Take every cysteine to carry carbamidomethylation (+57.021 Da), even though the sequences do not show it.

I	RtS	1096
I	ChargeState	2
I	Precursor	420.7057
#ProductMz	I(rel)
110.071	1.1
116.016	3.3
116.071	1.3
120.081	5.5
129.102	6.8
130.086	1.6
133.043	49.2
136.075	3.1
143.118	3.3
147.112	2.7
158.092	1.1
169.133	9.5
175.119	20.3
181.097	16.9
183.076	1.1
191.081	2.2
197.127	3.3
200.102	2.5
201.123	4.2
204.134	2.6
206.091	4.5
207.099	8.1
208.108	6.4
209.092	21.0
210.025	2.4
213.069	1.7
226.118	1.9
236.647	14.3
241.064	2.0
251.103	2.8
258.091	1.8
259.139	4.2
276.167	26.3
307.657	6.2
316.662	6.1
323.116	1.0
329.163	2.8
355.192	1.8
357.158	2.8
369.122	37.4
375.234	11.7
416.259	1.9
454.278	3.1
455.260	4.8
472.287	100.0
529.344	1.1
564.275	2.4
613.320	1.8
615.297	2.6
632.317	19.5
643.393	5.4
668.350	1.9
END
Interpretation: [Gln->pyro-Glu]-QPCPVTR
Probability correct: 0.99
Modified residues: cyclisation to pyroglutamate on the N-terminus
Chemical formula: C35H57N11O11S
Calculated mass: 839.3960 Da
Backbone bonds with an ion: 5 of 6
From protein: Glyceraldehyde-3-phosphate dehydrogenase, testis-specific (GAPDHS, O14556)
Location: 19-25
Organism: Homo sapiens
Measured neutral mass: 839.397 Da
Order not shown by the fragments: Q1-P2
Annotated peaks: y1 at 175.119; y2 at 276.167; y3 at 375.234; y4 at 472.287; y4++ at 236.647; y5 at 632.317; y5++ at 316.662; b2 at 209.092; b3 at 369.122; y1-NH3 at 158.092; y2-NH3 at 259.139; y4-H2O at 454.278; y4-NH3 at 455.260; y5-NH3 at 615.297; y5-H2O++ at 307.657; b2-H2O at 191.081; a2 at 181.097; internal PV-CO at 169.133; internal PV at 197.127; internal VT at 201.123; internal PC at 258.091; internal CPV at 357.158; immonium C(cam) at 133.043

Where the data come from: The sample comes from Homo sapiens. Conditions of this sample: material: ejaculated spermatozoa. Enzyme used for proteolysis: trypsin. Tandem mass spectra were obtained by HCD.